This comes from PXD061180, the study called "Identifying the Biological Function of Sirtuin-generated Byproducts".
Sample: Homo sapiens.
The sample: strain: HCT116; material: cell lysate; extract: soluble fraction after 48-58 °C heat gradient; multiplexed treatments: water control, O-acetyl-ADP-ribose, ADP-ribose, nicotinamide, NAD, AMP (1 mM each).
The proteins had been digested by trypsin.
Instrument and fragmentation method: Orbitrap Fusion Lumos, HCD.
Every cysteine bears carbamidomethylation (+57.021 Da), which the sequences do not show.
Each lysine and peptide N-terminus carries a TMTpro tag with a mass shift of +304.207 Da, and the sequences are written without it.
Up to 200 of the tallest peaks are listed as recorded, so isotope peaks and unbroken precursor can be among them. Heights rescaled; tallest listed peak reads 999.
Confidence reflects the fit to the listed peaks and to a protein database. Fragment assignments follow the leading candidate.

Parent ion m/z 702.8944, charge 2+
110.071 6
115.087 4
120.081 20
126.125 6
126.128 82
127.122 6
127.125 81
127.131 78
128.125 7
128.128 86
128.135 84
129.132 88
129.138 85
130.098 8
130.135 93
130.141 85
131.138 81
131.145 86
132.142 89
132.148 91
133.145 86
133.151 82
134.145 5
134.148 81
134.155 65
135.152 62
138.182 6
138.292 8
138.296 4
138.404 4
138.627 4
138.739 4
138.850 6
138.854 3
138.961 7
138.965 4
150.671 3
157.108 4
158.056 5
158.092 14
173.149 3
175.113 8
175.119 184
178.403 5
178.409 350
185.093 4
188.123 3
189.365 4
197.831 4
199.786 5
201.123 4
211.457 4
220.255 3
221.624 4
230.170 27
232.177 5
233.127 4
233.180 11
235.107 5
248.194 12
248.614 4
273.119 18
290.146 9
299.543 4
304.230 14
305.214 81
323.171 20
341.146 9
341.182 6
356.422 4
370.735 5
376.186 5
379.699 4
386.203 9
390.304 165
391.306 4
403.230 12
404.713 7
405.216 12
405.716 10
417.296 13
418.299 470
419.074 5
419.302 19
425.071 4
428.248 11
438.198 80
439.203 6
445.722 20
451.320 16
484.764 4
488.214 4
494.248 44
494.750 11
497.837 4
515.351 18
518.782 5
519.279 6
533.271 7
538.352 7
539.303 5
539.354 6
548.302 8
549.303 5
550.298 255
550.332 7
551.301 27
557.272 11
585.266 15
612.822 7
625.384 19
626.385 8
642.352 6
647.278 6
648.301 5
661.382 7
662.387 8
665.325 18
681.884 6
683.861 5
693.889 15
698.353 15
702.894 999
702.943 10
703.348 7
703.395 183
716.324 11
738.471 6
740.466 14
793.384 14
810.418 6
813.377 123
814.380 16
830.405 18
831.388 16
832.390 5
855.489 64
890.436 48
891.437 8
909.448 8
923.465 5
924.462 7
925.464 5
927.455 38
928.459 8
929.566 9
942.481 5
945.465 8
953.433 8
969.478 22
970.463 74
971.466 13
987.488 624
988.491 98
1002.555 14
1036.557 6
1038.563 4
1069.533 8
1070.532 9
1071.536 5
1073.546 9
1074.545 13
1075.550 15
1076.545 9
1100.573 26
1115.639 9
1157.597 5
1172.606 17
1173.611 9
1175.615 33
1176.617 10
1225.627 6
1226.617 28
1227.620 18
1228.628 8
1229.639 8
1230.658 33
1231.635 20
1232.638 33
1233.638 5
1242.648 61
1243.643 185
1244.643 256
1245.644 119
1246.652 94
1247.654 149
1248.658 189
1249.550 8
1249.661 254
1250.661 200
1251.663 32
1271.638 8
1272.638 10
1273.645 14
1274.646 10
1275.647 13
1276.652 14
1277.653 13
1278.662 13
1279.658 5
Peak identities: {"175.119": "y1 +R", "290.146": "y2 +D", "403.230": "y3 +L", "550.298": "y4 +F", "665.325": "y5 +D", "793.384": "y6 +Q", "890.436": "y7 +P", "445.722": "y7++", "987.488": "y8 +P", "494.248": "y8++", "418.299": "b1 +L", "515.351": "b2 +P", "740.466": "b4 +PQ", "855.489": "b5 +D", "1002.555": "b6 +F", "1115.639": "b7 +L", "1230.658": "b8 +D", "157.108": "y1-H2O", "158.092": "y1-NH3", "273.119": "y2-NH3", "386.203": "y3-NH3", "533.271": "y4-NH3", "648.301": "y5-NH3", "969.478": "y8-H2O", "970.463": "y8-NH3", "390.304": "a1", "693.889": "prec-H2O++", "702.894": "prec++", "323.171": "int. PPQ", "341.146": "int. PQD", "376.186": "int. DFL", "438.198": "int. PPQD", "488.214": "int. PQDF", "585.266": "int. PPQDF", "698.353": "int. PPQDFL", "716.324": "int. PQDFLD", "120.081": "immonium F", "305.214": "cleaved tag", "126.125": "reporter ion", "126.128": "reporter ion", "127.122": "reporter ion", "127.125": "reporter ion", "127.131": "reporter ion", "128.125": "reporter ion", "128.128": "reporter ion", "128.135": "reporter ion", "129.132": "reporter ion", "129.138": "reporter ion", "130.135": "reporter ion", "130.141": "reporter ion", "131.138": "reporter ion", "131.145": "reporter ion", "132.142": "reporter ion", "132.148": "reporter ion", "133.145": "reporter ion", "133.151": "reporter ion", "134.145": "reporter ion", "134.148": "reporter ion", "134.155": "reporter ion", "135.152": "reporter ion", "391.306": "a1 M+1", "419.302": "b1 M+1", "439.203": "int. PPQD M+1", "494.750": "y8++ M+1", "551.301": "y4 M+1", "703.395": "prec++ M+1", "891.437": "y7 M+1", "971.466": "y8-NH3 M+1", "988.491": "y8 M+1"}
Best candidate: LPPQDFLDR (secure, 99%)
Modified residues: only the fixed ones
Molecular formula: C58[13C]7H102N14[15N]2O18
Mass error: +0.6 ppm
Intensity explained: 63%
Backbone bonds with an ion: 8 of 8
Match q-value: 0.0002
Stretches of unproven order: none